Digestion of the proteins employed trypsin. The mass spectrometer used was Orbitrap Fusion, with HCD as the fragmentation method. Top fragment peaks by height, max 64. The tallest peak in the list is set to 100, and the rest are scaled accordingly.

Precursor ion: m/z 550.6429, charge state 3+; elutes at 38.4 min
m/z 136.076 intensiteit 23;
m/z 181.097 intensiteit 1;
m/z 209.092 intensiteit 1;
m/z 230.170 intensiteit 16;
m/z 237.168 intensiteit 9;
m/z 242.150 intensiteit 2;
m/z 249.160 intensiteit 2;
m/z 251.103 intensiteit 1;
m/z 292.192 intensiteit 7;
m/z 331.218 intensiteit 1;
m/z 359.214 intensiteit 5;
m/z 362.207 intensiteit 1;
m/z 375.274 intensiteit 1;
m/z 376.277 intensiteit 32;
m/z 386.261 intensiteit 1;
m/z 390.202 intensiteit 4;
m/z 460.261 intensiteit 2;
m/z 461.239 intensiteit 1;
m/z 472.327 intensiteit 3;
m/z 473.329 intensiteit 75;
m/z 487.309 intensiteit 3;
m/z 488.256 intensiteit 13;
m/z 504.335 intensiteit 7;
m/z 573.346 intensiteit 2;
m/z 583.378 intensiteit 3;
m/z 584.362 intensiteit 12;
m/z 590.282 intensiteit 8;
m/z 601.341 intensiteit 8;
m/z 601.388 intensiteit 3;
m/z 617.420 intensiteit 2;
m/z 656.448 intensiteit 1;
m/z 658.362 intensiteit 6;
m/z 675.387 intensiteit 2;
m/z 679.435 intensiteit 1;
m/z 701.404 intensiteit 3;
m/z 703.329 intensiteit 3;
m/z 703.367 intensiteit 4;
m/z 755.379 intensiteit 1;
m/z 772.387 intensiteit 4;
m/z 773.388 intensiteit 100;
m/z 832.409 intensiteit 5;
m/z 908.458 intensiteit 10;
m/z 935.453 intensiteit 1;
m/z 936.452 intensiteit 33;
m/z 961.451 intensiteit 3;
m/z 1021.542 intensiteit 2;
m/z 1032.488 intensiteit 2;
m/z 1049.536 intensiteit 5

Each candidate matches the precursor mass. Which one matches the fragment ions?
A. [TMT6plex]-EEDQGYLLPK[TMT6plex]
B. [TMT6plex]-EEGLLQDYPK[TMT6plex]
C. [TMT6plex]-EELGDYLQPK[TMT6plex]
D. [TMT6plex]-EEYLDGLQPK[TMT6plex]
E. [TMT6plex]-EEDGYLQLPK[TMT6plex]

C
Tally of matched b and y ions: 5 for A, 6 for B, 11 for C, 8 for D and 6 for E.

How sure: 0.99
Peak identities:
Y immonium	136.076
tag ion	230.170
y2²⁺	237.168
internal LQ	242.150
a1	331.218
b1	359.214
y1	376.277
a2	460.261
y2	473.329
b2	488.256
a3	573.346
y3-H2O	583.378
y3-NH3	584.362
b3	601.341
y3	601.388
b4	658.362
b5-H2O	755.379
b5	773.388
a6	908.458
b6	936.452
a7	1021.542
b7	1049.536